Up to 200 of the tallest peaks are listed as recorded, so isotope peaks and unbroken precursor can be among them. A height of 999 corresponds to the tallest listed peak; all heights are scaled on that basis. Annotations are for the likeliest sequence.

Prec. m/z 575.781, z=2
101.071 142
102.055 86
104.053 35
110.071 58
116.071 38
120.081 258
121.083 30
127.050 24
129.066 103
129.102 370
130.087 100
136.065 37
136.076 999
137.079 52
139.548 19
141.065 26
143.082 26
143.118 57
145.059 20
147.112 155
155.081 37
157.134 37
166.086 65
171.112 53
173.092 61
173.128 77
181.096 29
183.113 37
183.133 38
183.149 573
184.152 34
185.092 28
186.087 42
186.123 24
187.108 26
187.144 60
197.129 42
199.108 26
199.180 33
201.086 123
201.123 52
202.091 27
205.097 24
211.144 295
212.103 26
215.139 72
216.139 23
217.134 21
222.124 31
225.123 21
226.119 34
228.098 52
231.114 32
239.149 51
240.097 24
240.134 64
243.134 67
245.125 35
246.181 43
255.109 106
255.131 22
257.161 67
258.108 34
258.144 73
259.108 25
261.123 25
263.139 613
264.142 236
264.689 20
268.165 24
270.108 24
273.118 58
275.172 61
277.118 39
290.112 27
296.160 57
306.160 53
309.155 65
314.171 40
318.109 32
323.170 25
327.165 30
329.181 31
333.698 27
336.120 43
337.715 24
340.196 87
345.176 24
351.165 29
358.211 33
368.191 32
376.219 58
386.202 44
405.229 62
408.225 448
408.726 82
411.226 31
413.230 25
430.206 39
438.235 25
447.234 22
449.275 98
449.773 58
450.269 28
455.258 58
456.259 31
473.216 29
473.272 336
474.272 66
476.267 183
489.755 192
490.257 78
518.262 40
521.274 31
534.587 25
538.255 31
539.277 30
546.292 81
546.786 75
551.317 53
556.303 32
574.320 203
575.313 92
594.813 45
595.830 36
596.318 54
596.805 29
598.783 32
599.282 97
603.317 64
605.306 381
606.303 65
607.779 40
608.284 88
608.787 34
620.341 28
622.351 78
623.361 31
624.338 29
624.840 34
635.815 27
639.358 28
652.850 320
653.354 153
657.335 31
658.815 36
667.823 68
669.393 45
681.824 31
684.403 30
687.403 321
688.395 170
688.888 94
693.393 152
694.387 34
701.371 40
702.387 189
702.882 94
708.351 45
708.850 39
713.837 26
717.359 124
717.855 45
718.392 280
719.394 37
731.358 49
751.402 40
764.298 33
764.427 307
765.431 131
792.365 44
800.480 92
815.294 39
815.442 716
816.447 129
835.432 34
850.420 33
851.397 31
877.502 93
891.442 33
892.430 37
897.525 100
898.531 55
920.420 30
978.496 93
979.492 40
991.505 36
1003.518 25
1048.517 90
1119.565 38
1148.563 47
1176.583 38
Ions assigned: 306.160 [y(2)] | 405.229 [y(3)] | 476.267 [y(4)] | 605.306 [y(5)] | 718.392 [y(6)] | 815.442 [y(7)] | 408.225 [y(7)²⁺] | 978.496 [y(8)] | 489.755 [y(8)²⁺] | 336.120 [b(3)] | 701.371 [y(6)-NH3] | 318.109 [b(3)-H2O] | 145.059 [a(2)] | 296.160 [int(LEA-H2O)] | 314.171 [int(LEA)] | 411.226 [int(PLEA)] | 456.259 [int(EAVR)] | 102.055 [E immonium] | 104.053 [M immonium] | 136.076 [Y immonium] | 137.079 [Y immonium isotope] | 408.726 [y(7)²⁺ isotope] | 490.257 [y(8)²⁺ isotope] | 719.394 [y(6) isotope] | 816.447 [y(7) isotope] | 979.492 [y(8) isotope]
Match: GDYPLEAVRM [firm]
Monoisotopic mass: 1149.5488 Da; Protein match: Pyruvate kinase PKM (PKM, P14618); Protein's organism: Homo sapiens; Peptide ends: one end was not made by the enzyme

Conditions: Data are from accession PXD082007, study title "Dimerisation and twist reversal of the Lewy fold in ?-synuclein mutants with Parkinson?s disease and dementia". The biological material was derived from Homo sapiens. Sample details: material: brain; extract: sarkosyl-insoluble fraction; method: label-free LC-MS/MS, Q Exactive Plus. Proteolysis was carried out with trypsin. Fragment ions were generated by HCD.